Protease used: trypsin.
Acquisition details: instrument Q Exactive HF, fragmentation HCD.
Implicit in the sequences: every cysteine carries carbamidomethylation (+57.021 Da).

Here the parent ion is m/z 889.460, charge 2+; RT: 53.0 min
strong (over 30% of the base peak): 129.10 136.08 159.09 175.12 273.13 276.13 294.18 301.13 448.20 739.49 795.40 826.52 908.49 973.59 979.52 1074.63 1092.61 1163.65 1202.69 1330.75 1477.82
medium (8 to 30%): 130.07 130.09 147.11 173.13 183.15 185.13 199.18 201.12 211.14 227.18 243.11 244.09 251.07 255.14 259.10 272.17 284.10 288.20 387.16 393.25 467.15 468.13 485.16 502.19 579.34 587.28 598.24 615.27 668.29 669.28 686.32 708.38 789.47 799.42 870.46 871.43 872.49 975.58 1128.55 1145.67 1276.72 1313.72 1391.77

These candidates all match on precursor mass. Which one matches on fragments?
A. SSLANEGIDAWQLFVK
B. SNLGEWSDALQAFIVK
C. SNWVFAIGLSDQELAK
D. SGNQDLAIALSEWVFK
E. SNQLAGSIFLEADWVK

Result: D, SGNQDLAIALSEWVFK. The matched b and y ions number 2 for A, 1 for B, 1 for C, 17 for D and 1 for E.

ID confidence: 0.99
Peak annotations: 129.10 y1-H2O; 130.09 y1-NH3; 147.11 y1; 159.09 imm W; 259.10 b3; 294.18 y2; 387.16 b4; 393.25 y3; 485.16 b5-NH3; 502.19 b5; 579.34 y4; 587.28 a6; 598.24 b6-NH3; 615.27 b6; 668.29 b7-H2O; 669.28 b7-NH3; 686.32 b7; 708.38 y5; 795.40 y6; 908.49 y7; 979.52 y8; 1092.61 y9; 1163.65 y10; 1276.72 y11; 1391.77 y12